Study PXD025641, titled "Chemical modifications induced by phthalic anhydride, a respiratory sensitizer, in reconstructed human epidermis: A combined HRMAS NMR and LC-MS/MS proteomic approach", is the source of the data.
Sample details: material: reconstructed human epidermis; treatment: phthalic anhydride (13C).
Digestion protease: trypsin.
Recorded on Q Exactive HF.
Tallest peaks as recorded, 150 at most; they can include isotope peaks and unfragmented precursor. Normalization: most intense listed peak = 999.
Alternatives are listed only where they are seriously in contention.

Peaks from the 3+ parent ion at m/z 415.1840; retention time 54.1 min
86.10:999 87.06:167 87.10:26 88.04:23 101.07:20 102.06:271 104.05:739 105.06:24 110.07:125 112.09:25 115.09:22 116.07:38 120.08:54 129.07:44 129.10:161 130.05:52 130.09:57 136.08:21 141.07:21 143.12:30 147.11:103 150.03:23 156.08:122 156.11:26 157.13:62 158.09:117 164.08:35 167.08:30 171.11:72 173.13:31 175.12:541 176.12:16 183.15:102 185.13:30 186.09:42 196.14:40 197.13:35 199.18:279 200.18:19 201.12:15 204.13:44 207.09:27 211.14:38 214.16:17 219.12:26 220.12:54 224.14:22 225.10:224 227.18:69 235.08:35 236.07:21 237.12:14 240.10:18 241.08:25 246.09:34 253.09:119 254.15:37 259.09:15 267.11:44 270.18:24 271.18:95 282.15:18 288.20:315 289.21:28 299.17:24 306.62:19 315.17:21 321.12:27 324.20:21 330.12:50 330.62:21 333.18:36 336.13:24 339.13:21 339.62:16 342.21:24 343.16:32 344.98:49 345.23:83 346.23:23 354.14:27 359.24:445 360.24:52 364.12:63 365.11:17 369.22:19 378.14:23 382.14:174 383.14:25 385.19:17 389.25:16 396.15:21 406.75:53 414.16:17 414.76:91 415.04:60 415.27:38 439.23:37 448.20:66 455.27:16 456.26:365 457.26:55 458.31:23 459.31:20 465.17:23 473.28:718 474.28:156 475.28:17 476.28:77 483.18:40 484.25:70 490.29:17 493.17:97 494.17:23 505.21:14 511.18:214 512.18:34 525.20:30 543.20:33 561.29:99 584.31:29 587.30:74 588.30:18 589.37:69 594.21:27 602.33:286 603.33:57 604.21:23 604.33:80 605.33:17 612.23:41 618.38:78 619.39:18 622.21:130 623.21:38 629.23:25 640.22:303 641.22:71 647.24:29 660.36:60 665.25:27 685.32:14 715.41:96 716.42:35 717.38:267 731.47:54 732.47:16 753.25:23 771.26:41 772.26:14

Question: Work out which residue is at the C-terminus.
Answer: R = arginine.

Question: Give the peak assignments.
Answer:
  175.12 y1 +R
  288.20 y2 +L
  359.24 y3 +A
  473.28 y4 +N
  604.33 y5 +M
  253.09 b2 +N(+0.98)H
  382.14 b3 +E
  511.18 b4 +E
  640.22 b5 +E
  771.26 b6 +M
  158.09 y1-NH3
  271.18 y2-NH3
  342.21 y3-NH3
  455.27 y4-H2O
  456.26 y4-NH3
  587.30 y5-NH3
  235.08 b2-H2O
  236.07 b2-NH3
  364.12 b3-H2O
  365.11 b3-NH3
  493.17 b4-H2O
  622.21 b5-H2O
  753.25 b6-H2O
  88.04 a1
  225.10 a2
  354.14 a3
  483.18 a4
  612.23 a5
  157.13 internal AL-CO
  185.13 internal AL
  186.09 internal NA
  241.08 internal EE-H2O
  246.09 internal MN
  259.09 internal EE
  267.11 internal HE
  299.17 internal NAL
  378.14 internal HEE-H2O
  396.15 internal HEE
  525.20 internal HEEE
  86.10 imm(L/I)
  87.06 imm(N)
  102.06 imm(E)
  104.05 imm(M)
  110.07 imm(H)
  112.09 imm(R-NH3)
  87.10 imm(L/I) iso1
  105.06 imm(M) iso1
  176.12 y1 iso1
  289.21 y2 iso1
  360.24 y3 iso1
  383.14 b3 iso1
  457.26 y4-NH3 iso1
  474.28 y4 iso1
  512.18 b4 iso1
  588.30 y5-NH3 iso1
  605.33 y5 iso1
  623.21 b5-H2O iso1
  641.22 b5 iso1
  772.26 b6 iso1

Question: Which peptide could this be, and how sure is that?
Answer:
1. N(+0.98)HEEEMNALR (secure)

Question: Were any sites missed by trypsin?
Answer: None were missed.

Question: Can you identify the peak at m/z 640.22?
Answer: You are looking at b5 at m/z 640.22, which corresponds to the first 5 residues (NHEEE), charge 1+.

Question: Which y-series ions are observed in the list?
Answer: y1, y2, y3, y4 and y5.